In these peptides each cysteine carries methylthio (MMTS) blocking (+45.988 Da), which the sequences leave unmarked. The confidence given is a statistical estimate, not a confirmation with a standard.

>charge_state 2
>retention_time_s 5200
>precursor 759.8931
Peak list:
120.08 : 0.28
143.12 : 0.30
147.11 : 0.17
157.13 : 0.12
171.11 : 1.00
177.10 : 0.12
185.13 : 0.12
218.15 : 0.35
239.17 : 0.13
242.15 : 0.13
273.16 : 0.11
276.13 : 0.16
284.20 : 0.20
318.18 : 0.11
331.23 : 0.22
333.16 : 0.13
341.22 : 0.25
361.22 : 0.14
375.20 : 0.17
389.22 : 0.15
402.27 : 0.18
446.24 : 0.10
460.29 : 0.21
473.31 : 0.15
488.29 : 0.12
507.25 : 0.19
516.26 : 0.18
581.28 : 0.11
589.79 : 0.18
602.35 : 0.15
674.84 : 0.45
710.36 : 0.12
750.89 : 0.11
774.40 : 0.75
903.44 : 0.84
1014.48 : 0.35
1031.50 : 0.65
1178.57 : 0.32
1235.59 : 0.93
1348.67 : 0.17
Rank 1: VALGFQEGDEAALAK, very high
Mods: none
Error: -0.6 ppm
Bonds covered: 13 of 14
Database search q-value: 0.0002
Taxon: Heligmosomoides polygyrus
Observed mass: 1517.772 Da
Order not fixed by the main ion series: G8-D9
Matched peaks:
ion	m/z
imm F	120.08
a2	143.12
y1	147.11
b2	171.11
internal AL	185.13
y2	218.15
internal ALG	242.15
internal FQ	276.13
b3	284.20
internal LGF	318.18
y3	331.23
internal GFQ	333.16
b4	341.22
y4	402.27
internal LGFQ	446.24
a5	460.29
y5	473.31
b5	488.29
y10-H2O^2+	507.25
y10^2+	516.26
y11-NH3^2+	581.28
y11^2+	589.79
y6	602.35
y13^2+	674.84
y14^2+	710.36
p-H2O^2+	750.89
y8	774.40
y9	903.44
y10-NH3	1014.48
y10	1031.50
y11	1178.57
y12	1235.59
y13	1348.67

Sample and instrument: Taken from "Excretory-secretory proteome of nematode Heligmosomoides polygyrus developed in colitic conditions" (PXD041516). Species of origin: Heligmosomoides polygyrus bakeri. L4 larvae collected 6 days post infection, cultured in vitro by sex; excretory-secretory proteins trypsin digested; LC-MS/MS on LTQ Orbitrap Elite (HCD); Mascot search against NCBInr Nematoda. Sample details: material: excretory-secretory products; time: L4 stage (6 days post infection). Peptides were produced with trypsin as the protease. The instrument used was LTQ Orbitrap Elite.